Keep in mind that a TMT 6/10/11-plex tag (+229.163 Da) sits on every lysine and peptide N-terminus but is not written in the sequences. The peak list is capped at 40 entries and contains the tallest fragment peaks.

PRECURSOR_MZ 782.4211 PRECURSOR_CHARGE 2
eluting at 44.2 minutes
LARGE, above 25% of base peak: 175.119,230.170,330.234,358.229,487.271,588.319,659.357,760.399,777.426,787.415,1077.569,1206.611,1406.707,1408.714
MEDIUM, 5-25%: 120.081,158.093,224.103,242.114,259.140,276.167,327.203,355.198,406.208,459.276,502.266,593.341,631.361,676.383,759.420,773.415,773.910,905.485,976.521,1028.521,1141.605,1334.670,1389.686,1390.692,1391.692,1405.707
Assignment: QETAQPSGLFTR
Match confidence: 99%
Monoisotopic mass: 1562.8256 Da
Error: +1.3 ppm
Cleavages seen: 10 of 11
Precursor neutral mass: 1562.828 Da
Explained peaks:
120.081 imm F
158.093 y1-NH3
175.119 y1
224.103 internal-PSG-H2O
230.170 whole tag
242.114 internal-PSG
259.140 y2-NH3
276.167 y2
330.234 a1
355.198 internal-PSGL
358.229 b1
406.208 y3-NH3
459.276 a2
487.271 b2
502.266 internal-PSGLF
588.319 b3
593.341 y5
631.361 a4
659.357 b4
759.420 y7-H2O
760.399 y7-NH3
773.415 precursor-H2O^2
773.910 precursor-NH3^2
777.426 y7
787.415 b5
905.485 y8
976.521 y9
1028.521 b8
1077.569 y10
1141.605 b9
1206.611 y11

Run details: In terms of species, the sample is from Drosophila melanogaster. The proteins had been digested by trypsin. Spectra from Orbitrap Fusion, fragmentation method HCD.